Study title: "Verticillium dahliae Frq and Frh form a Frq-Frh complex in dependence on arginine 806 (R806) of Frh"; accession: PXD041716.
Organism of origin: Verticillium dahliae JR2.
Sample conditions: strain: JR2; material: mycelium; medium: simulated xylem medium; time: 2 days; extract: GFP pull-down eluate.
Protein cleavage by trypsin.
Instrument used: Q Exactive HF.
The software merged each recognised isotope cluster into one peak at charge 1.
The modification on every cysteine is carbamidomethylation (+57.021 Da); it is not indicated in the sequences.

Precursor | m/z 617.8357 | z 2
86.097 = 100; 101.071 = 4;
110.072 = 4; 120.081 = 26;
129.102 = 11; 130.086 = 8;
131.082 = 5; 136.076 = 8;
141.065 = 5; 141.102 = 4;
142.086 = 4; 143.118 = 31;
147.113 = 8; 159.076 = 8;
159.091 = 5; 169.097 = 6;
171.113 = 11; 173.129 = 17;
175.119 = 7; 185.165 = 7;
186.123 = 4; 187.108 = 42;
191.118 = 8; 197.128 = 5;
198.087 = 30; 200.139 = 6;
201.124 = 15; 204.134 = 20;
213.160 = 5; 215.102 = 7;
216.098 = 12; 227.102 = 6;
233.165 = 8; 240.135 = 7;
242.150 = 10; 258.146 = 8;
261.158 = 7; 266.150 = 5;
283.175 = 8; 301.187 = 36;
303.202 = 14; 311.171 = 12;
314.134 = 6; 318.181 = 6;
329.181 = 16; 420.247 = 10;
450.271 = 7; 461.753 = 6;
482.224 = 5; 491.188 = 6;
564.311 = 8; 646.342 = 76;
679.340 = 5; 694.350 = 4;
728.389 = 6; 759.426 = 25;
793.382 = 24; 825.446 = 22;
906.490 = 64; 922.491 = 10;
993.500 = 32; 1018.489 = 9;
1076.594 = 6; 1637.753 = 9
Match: ASGIFLPESSVK - 99%
Theoretical neutral mass: 1233.6605 Da | Cleavages seen: 7 of 11 | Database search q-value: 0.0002 | Protein match: 10 kDa heat shock protein (BJF96_g10250, A0A2J8FH38) | Protein's organism: Verticillium dahliae | Cleavage: one end was not made by the enzyme | Order not shown by the fragments: A1-S2, P7-E8, S9-V11
What each peak is:
immonium L/I 86.097
y6 646.342
y8 906.490
internal SV 187.108
a4 301.187
internal GI-28 143.118
b3-18 198.087
immonium F 120.081
y7 759.426
b4 329.181
b4-18 311.171
b3 216.098
internal GI 171.113
y1-18 129.102
y4 420.247
y1-17 130.086
b2 159.076
y1 147.113
internal SGI 258.146
internal IF-28 233.165
internal SGI-18 240.135
internal IF 261.158
internal PES 314.134
internal GIF 318.181
internal SV-18 169.097
y10 1076.594
internal PE 227.102
a2 131.082
b2-18 141.065